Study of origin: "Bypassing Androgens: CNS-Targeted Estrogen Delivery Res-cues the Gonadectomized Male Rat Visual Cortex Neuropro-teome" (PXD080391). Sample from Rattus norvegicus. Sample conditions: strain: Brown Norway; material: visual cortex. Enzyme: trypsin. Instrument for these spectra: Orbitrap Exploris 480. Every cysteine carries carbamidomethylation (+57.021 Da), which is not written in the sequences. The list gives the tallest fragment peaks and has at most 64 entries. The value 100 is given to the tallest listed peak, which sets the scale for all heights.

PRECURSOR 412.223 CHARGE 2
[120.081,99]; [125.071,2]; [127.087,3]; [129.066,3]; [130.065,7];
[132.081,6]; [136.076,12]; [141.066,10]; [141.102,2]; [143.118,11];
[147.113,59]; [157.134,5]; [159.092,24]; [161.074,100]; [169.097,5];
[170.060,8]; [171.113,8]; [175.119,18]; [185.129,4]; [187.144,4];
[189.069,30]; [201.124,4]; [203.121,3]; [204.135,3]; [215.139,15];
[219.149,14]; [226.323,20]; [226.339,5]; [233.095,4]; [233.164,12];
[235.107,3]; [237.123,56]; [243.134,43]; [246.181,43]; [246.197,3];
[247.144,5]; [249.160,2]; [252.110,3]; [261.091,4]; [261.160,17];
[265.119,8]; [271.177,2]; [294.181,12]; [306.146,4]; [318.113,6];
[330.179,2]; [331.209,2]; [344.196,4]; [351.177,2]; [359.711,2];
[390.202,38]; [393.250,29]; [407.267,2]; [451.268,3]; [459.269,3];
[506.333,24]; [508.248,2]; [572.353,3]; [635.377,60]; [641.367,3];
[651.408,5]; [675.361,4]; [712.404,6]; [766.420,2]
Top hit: GMELFVK [99%]
PTMs: none
Molecular formula: C38H62N8O10S
Theoretical neutral mass: 822.4310 Da
Cleavages seen: 6 of 6
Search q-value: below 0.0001
Residues whose order the peaks leave open: none
Fragment matches: 147.113 is y1; 246.181 is y2; 393.250 is y3; 506.333 is y4; 635.377 is y5; 766.420 is y6; 189.069 is b2; 318.113 is b3; 161.074 is a2; 215.139 is internal-EL-CO; 219.149 is internal-FV-CO; 233.095 is internal-ME-CO; 233.164 is internal-LF-CO; 243.134 is internal-EL; 247.144 is internal-FV; 261.091 is internal-ME; 261.160 is internal-LF; 390.202 is internal-ELF; 120.081 is imm. F